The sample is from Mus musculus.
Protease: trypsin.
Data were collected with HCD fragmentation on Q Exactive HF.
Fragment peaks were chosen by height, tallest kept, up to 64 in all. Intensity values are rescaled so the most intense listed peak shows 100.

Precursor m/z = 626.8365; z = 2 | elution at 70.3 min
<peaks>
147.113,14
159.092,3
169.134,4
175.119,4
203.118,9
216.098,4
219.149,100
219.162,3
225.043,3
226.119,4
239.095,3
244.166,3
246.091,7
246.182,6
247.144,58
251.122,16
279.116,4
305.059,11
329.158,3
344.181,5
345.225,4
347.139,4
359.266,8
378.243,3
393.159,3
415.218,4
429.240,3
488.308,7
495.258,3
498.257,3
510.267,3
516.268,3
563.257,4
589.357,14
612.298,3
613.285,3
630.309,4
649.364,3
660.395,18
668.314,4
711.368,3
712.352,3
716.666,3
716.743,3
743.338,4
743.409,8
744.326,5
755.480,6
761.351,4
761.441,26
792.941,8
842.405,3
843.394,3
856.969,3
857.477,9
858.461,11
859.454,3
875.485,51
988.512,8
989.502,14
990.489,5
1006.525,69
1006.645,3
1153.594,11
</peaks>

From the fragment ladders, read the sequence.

With a charge of 2+, the precursor at m/z 626.8365 amounts to 1251.658 Da as a neutral molecule.

Here is the y series, read from the C-terminus and starting from water plus a proton (19.018):
y1 147.113: +128.095 = K
y2 246.182: +99.069 = V
y3 359.266: +113.084 = L/I
y4 488.308: +129.042 = E
y5 589.357: +101.049 = T
y6 660.395: +71.038 = A
y7 761.441: +101.046 = T
y8 875.485: +114.044 = N
y9 1006.525: +131.040 = M
y10 1153.594: +147.069 = F
Taking the last y ion from MH+ leaves 99.07 = V

We match the spectrum to VFMNTATELVK, calculated mass 1251.653 Da. Caveat: nothing in these steps tells L from I.

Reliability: 0.99
Annotated peaks:
- 147.113: y1
- 216.098: internal NT
- 219.149: a2
- 246.091: internal MN
- 246.182: y2
- 247.144: b2
- 251.122: internal FM-CO
- 279.116: internal FM
- 344.181: internal TEL
- 347.139: internal MNT
- 359.266: y3
- 393.159: internal FMN
- 415.218: internal ATEL
- 429.240: y8-H2O++
- 488.308: y4
- 495.258: y9-NH3++
- 589.357: y5
- 660.395: y6
- 761.441: y7
- 857.477: y8-H2O
- 858.461: y8-NH3
- 875.485: y8
- 988.512: y9-H2O
- 989.502: y9-NH3
- 1006.525: y9
- 1153.594: y10